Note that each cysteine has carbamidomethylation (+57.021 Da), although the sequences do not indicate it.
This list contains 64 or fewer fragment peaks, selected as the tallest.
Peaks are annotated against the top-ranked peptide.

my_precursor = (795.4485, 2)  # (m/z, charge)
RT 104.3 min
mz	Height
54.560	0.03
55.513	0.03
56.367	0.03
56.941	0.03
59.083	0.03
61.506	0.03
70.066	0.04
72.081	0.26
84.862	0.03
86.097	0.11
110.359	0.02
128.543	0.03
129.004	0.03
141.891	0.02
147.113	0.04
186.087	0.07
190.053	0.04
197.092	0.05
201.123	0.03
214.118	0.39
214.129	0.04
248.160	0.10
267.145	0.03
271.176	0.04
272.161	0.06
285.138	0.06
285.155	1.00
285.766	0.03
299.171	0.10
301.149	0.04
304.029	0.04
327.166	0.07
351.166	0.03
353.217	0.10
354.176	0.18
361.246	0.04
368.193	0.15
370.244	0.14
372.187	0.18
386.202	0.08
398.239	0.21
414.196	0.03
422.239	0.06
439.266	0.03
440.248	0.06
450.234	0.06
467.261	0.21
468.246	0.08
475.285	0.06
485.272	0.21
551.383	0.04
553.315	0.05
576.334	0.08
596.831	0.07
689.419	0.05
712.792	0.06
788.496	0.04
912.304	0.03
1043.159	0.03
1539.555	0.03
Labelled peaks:
285.16: b3
214.12: b2
72.08: V immonium
398.24: b4
467.26: b5-H2O
485.27: b5
370.24: a4
86.10: L/I immonium
299.17: int(NAL)
248.16: y2
468.25: b5-NH3
576.33: y5
386.20: int(NALS)
596.83: y11^2
186.09: int(NA)
272.16: int(ALS)
475.29: y4
197.09: b2-NH3
689.42: y6
553.32: y10^2
70.07: P immonium
147.11: y1
361.25: y3
201.12: int(LS)
267.15: b3-H2O
Proposed peptide: VNALSPGYVLTNLTK (confidence 99%)
PTMs: none; Calculated mass: 1588.8825 Da; Precursor error: -0.0 ppm; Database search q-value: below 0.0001; From protein: D-arabinitol 2-dehydrogenase (CNAG_02925, J9VH84); Protein positions: 283-297; Taxon: Cryptococcus neoformans

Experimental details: Sample source (organism): Cryptococcus neoformans VNI. Conditions of this sample: strain: clinical isolate 2807 (VNI); material: cytoplasmic protein extract of yeast cells; medium: minimal medium. The peptides result from digestion with trypsin. Acquired on Q Exactive HF.